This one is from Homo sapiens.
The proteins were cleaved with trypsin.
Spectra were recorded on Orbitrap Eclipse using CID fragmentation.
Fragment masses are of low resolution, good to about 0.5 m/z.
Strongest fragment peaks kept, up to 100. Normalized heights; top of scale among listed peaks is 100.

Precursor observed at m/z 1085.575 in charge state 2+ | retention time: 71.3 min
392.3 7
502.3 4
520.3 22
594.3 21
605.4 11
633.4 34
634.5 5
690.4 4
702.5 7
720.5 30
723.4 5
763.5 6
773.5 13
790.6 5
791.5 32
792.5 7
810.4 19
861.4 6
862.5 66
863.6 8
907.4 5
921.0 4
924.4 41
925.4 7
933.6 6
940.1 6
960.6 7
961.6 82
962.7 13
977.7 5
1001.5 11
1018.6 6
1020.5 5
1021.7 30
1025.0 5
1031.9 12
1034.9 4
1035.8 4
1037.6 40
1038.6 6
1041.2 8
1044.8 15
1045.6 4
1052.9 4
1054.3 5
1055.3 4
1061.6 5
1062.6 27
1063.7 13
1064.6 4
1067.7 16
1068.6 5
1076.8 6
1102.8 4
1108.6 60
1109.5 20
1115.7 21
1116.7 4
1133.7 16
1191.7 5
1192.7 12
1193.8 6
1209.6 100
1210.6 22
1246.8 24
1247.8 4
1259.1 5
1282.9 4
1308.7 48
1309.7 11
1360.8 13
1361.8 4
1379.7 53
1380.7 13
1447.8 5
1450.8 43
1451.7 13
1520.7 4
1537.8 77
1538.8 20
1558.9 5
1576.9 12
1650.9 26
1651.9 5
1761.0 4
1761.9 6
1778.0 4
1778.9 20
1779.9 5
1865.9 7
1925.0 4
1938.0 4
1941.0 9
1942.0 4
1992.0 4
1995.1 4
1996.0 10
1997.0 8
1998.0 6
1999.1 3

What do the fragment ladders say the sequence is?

The precursor's neutral mass is 2169.135 Da, given m/z 1085.575 and charge 2+.

y fragments, read from the C-terminus, starting with one water and one proton (19.018):
y 594.3: +575.3 = a gap (residues unknown)
y 723.4: +129.1 = E
y 810.4: +87.0 = S
y 924.4: +114.0 = N
y 1037.6: +113.2 = L/I
y 1108.6: +71.0 = A
y 1209.6: +101.0 = T
y 1308.7: +99.1 = V
y 1379.7: +71.0 = A
y 1450.8: +71.1 = A
y 1537.8: +87.0 = S
y 1650.9: +113.1 = L/I
y 1778.9: +128.0 = Q
From the final y ion to the whole peptide (MH+): 391.2 = S with the terminal +304.21

b ladder, read from the N-terminal end, beginning with a proton (1.007):
b1 392.3: +391.3 = S with the terminal +304.21
b2 520.3: +128.0 = Q
b3 633.4: +113.1 = L/I
b4 720.5: +87.1 = S
b5 791.5: +71.0 = A
b6 862.5: +71.0 = A
b7 961.6: +99.1 = V
b8 1062.6: +101.0 = T
b9 1133.7: +71.1 = A
b10 1246.8: +113.1 = L/I
b11 1360.8: +114.0 = N
b12 1447.8: +87.0 = S
b13 1576.9: +129.1 = E
b15 1778.0: +201.1 = a gap that could be N + S
b16 1925.0: +147.0 = F
b17 1996.0: +71.0 = A
MH+ minus water minus the last b ion: 156.1 = R

What the steps support is (tmtpro)-SQLSAAVTALNSE[201.1]FAR; they leave the rest open. Mass does not tell L from I, so L stands for either.

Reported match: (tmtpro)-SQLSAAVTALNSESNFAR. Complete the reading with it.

Gap 201.1 -> SN (201.075)
Total: 2169.135 Da calculated, 2169.135 Da from the precursor.

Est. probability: 0.99
Peak identities:
392.3,b1
502.3,b2-H2O
520.3,b2
594.3,y5
605.4,a3
633.4,b3
634.5,b3 isotope
690.4,y13++
702.5,b4-H2O
720.5,b4
723.4,y6
763.5,a5
773.5,b5-H2O
791.5,b5
810.4,y7
862.5,b6
863.6,b6 isotope
907.4,y8-NH3
924.4,y8
925.4,y8 isotope
933.6,a7
961.6,b7
962.7,b7 isotope
1020.5,y9-NH3
1037.6,y9
1038.6,y9 isotope
1044.8,b8-H2O
1062.6,b8
1063.7,b8 isotope
1076.8,prec-H2O++
1108.6,y10
1109.5,y10 isotope
1115.7,b9-H2O
1133.7,b9
1191.7,y11-H2O
1192.7,y11-NH3
1193.8,y11-NH3 isotope
1209.6,y11
1210.6,y11 isotope
1246.8,b10
1247.8,b10 isotope
1308.7,y12
1309.7,y12 isotope
1360.8,b11
1379.7,y13
1380.7,y13 isotope
1447.8,b12
1450.8,y14
1451.7,y14 isotope
1520.7,y15-NH3
1537.8,y15
1538.8,y15 isotope
1558.9,b13-H2O
1576.9,b13
1650.9,y16
1651.9,y16 isotope
1761.9,y17-NH3
1778.0,b15
1778.9,y17
1779.9,y17 isotope
1925.0,b16
1996.0,b17
1997.0,b17 isotope